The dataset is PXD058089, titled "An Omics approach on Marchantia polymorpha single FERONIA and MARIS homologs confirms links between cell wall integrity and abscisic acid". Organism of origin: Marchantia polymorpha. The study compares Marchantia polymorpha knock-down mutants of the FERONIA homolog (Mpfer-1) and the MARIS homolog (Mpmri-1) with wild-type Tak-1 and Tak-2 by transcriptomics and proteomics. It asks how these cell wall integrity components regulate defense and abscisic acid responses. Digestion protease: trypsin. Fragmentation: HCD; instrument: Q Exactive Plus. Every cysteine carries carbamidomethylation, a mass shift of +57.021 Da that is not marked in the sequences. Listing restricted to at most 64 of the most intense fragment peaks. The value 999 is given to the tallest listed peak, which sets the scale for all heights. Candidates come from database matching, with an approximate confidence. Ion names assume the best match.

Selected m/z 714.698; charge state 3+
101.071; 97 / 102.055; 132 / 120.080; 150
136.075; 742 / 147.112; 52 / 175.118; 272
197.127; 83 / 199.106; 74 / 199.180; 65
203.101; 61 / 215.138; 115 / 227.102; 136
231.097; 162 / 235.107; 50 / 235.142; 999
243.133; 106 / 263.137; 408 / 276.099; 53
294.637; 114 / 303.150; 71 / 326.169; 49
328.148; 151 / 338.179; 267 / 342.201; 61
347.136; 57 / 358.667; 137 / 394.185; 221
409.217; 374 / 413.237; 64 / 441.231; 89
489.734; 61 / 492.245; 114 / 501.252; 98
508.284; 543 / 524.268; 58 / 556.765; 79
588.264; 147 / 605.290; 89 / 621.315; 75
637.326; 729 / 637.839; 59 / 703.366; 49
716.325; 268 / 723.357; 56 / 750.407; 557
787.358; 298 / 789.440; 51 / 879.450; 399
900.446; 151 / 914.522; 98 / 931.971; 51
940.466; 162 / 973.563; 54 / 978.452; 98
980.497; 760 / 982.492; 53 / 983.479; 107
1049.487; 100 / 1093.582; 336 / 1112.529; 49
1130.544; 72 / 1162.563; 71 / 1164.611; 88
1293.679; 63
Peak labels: 175.118: y1, 338.179: y2, 409.217: y3, 508.284: y4, 637.326: y5, 750.407: y6, 879.450: y7, 980.497: y8, 1093.582: y9, 1164.611: y10, 940.466: y16^2+, 263.137: b2, 703.366: b6, 978.452: b8, 1049.487: b9, 1162.563: b10, 637.839: y11-18^2+, 235.142: a2, 197.127: int VP, 199.106: int PE-28, 203.101: int ET-28, 215.138: int TL, 227.102: int PE, 231.097: int ET, 235.107: int AY, 243.133: int EL, 276.099: int M(ox)Q, 326.169: int VPE, 328.148: int PET, 342.201: int LEV, 347.136: int M(ox)QA, 413.237: int LEVA, 441.231: int PETL, 588.264: int PETLM(ox), 716.325: int PETLM(ox)Q, 101.071: imm. Q, 102.055: imm. E, 136.075: imm. Y
Rank 1: YVPETLM(ox)QALTELEVAYR [99%]
Calculated monoisotopic mass: 2141.0715 Da
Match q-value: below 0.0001
Order taken from the database: Y1-V2, P3-L6, M7-Q8